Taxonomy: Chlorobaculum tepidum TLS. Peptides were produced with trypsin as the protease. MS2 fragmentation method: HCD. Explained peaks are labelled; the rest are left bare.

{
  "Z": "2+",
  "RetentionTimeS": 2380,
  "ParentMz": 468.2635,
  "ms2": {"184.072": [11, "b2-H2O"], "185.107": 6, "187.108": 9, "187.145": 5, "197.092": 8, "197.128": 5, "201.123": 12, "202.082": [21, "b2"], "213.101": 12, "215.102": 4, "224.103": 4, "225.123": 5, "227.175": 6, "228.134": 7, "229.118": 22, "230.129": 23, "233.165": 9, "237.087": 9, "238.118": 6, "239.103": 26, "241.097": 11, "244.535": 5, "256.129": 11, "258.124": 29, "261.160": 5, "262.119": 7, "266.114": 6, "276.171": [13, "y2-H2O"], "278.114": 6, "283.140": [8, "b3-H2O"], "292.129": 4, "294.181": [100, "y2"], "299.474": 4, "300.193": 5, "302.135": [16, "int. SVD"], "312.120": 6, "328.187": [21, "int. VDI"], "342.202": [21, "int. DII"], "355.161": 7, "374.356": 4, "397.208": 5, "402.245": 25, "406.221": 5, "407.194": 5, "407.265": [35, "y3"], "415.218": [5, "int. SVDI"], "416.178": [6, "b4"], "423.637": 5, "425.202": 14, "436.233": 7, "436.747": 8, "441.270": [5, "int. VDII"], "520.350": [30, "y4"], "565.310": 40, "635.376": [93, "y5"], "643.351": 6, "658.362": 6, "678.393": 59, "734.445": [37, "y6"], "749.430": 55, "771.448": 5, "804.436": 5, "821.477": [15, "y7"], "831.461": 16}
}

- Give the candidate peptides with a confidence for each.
  NSVDIIFK
Match probability: 99%

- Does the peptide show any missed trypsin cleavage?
  Zero.

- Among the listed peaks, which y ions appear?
  y2, y3, y4, y5, y6 and y7.

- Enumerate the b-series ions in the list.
  b2 and b4.

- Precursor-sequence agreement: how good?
  Error +0.1 ppm vs. calculated m/z 468.2635.